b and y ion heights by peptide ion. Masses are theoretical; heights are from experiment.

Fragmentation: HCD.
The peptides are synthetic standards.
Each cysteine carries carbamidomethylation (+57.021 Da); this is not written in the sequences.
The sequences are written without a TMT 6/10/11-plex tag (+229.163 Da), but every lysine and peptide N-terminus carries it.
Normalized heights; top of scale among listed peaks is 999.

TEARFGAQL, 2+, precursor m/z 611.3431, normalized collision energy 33
132.102 80 y1
260.160 220 y2
331.218 270 b1
344.203 330 b4^2+
388.219 30 y4
417.737 90 b5^2+
446.248 70 b6^2+
460.260 739 b2
481.766 250 b7^2+
531.298 130 b3
535.287 60 y5
545.796 999 b8^2+
687.399 50 b4
691.389 40 y6
762.426 490 y7
891.489 160 b6
962.526 40 b7

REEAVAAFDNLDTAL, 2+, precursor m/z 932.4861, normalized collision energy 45
132.102 141 y1
203.139 153 y2
386.271 282 b1
478.772 717 b7^2+
515.314 94 b2
552.306 117 b8^2+
609.819 999 b9^2+
644.357 376 b3
666.841 165 b10^2+
715.394 364 b4
723.383 24 b11^2+
780.896 35 b12^2+
814.462 376 b5
885.499 493 b6
956.536 376 b7
1103.605 47 b8
1218.632 411 b9
1332.675 129 b10

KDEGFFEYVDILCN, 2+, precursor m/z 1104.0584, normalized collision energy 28
293.091 240 y2
406.175 120 y3
519.260 30 y4
587.428 20 b1
634.286 20 y5
656.353 70 b7^2+
702.455 70 b2
733.355 20 y6
737.885 120 b8^2+
787.419 200 b9^2+
831.498 30 b3
844.932 999 b10^2+
896.418 10 y7
901.474 759 b11^2+
958.016 500 b12^2+
1035.588 30 b5
1038.032 220 b13^2+
1182.656 20 b6
1311.698 50 b7
1474.762 30 b8
1573.830 40 b9
1688.857 30 b10
1801.941 20 b11
1915.025 10 b12

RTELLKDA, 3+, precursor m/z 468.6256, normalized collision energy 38
193.639 136 b1^2+
205.082 182 y2
308.684 999 b3^2+
365.226 227 b4^2+
421.768 272 b5^2+
562.340 954 y3
616.362 318 b3
675.424 545 y4
729.446 136 b4
788.508 227 y5
842.530 182 b5
917.551 45 y6

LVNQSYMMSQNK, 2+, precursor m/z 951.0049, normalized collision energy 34
343.254 999 b1
376.276 579 y1
442.323 599 b2
490.319 340 y2
556.366 310 b3
618.377 170 y3
684.424 350 b4
705.409 470 y4
771.456 260 b5
836.450 300 y5
934.520 280 b6
967.490 260 y6
1065.560 260 b7
1130.554 250 y7
1196.600 160 b8
1217.586 280 y8
1283.633 100 b9
1345.644 120 y9
1411.691 80 b10
1459.687 290 y10
1525.734 90 b11
1558.755 150 y11

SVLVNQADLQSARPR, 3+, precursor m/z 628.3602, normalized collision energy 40
175.119 120 y1
250.159 20 y4^2+
272.172 220 y2
293.675 30 y5^2+
317.202 170 b1
357.704 50 y6^2+
414.246 400 y7^2+
416.271 500 b2
428.273 30 y3
471.759 30 y8^2+
499.310 30 y4
507.278 20 y9^2+
529.355 999 b3
571.307 20 y10^2+
586.342 110 y5
628.329 70 y11^2+
677.863 30 y12^2+
734.405 30 y13^2+
742.466 250 b5
783.939 20 y14^2+
806.454 10 b13^2+
827.485 120 y7
854.981 30 b14^2+
870.525 50 b6
941.562 20 b7
942.512 60 y8
1013.549 40 y9
1056.589 100 b8
1141.607 10 y10
1255.650 20 y11
1354.719 10 y12

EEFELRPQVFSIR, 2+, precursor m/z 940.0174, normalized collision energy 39
175.119 999 y1
288.203 67 y2
359.213 422 b1
375.235 89 y3
488.255 444 b2
517.279 67 b6^2+
522.303 89 y4
558.338 289 y9^2+
635.324 222 b3
679.369 44 b9^2+
696.393 289 y11^2+
752.904 111 b10^2+
760.915 244 y12^2+
764.366 599 b4
796.420 178 b11^2+
846.483 621 y7
852.962 178 b12^2+
877.450 200 b5
1033.552 133 b6
1115.668 89 y9

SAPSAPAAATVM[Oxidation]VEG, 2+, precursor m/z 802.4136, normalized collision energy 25
304.150 258 y3
388.239 226 b2
451.186 515 y4
550.254 97 y5
643.361 999 b5
740.414 161 b6
811.451 451 b7
882.488 677 b8
953.525 870 b9
961.466 129 y10
1054.573 644 b10
1153.641 870 b11
1300.677 258 b12

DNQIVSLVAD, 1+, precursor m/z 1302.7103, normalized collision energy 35
345.197 170 b1
459.240 240 b2
587.299 999 b3
700.383 669 b4
799.451 440 b5
886.483 430 b6
999.567 110 b7
1098.636 50 b8
1169.673 10 b9

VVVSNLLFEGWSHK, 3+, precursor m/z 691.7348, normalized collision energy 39
257.171 460 y2^2+
300.687 400 y3^2+
329.239 230 b1
376.276 919 y1
393.727 100 y4^2+
422.237 270 y5^2+
428.307 360 b2
486.759 80 y6^2+
513.335 599 y2
527.375 310 b3
560.293 100 y7^2+
600.367 689 y3
614.407 190 b4
616.835 30 y8^2+
728.450 999 b5
786.446 110 y4
841.534 639 b6
843.467 290 y5
954.619 250 b7
972.510 150 y6
1119.578 160 y7
1230.729 30 b9
1232.662 30 y8
1287.751 40 b10

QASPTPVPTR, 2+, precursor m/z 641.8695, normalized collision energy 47
175.119 873 y1
276.167 46 y2
358.229 999 b1
373.219 425 y3
429.266 597 b2
472.288 23 y4
516.298 896 b3
569.341 230 y5
613.351 34 b4
670.388 218 y6
714.398 505 b5
767.441 161 y7
811.451 34 b6
854.473 80 y8
910.520 57 b7
925.510 126 y9

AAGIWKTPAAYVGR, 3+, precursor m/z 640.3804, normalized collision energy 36
175.119 679 y1
232.140 120 y2
301.207 539 b1
331.209 100 y3
367.203 40 y7^2+
372.244 270 b2
429.266 330 b3
494.272 80 y4
542.350 480 b4
543.347 849 b6^2+
565.309 150 y5
593.871 869 b7^2+
596.356 160 y9^2+
636.346 100 y6
642.397 40 b8^2+
677.916 480 b9^2+
689.396 330 y10^2+
713.435 989 b10^2+
728.429 170 b5
733.399 999 y7
745.938 60 y11^2+
774.448 330 y12^2+
794.966 629 b11^2+
809.967 569 y13^2+
834.447 430 y8
844.500 200 b12^2+
873.011 410 b13^2+
1191.705 100 y9
1377.784 80 y10
1588.925 60 b11

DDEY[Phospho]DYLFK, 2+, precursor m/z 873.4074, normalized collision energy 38
345.197 420 b1
376.276 999 y1
460.224 789 b2
523.344 649 y2
589.267 310 b3
636.428 290 y3
799.492 539 y4
832.296 160 b4
914.518 90 y5
947.323 699 b5
1110.387 300 b6
1157.548 60 y6
1223.471 270 b7
1286.591 70 y7
1370.539 110 b8
1401.618 60 y8

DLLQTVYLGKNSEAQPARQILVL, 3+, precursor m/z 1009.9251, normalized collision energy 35
231.170 111 y2
345.197 999 b1
458.281 721 b2
571.365 611 b3
699.424 444 b4
741.498 55 y6
795.487 333 b10^2+
800.472 444 b5
852.508 278 b11^2+
898.533 111 y14^2+
899.540 389 b6
909.588 555 y8
927.044 333 y15^2+
960.546 333 b13^2+
983.586 166 y16^2+
1037.647 111 y9
1060.094 666 b15^2+
1062.603 278 b7
1065.118 222 y17^2+
1108.684 333 y10
1114.652 166 y18^2+
1144.139 55 b17^2+
1165.176 222 y19^2+
1175.687 166 b8
1229.205 222 y20^2+
1237.726 55 y11
1285.747 166 y21^2+
1286.218 166 b19^2+
1324.758 111 y12
1342.289 111 y22^2+
1342.760 111 b20^2+
1438.801 111 y13
1853.081 55 y15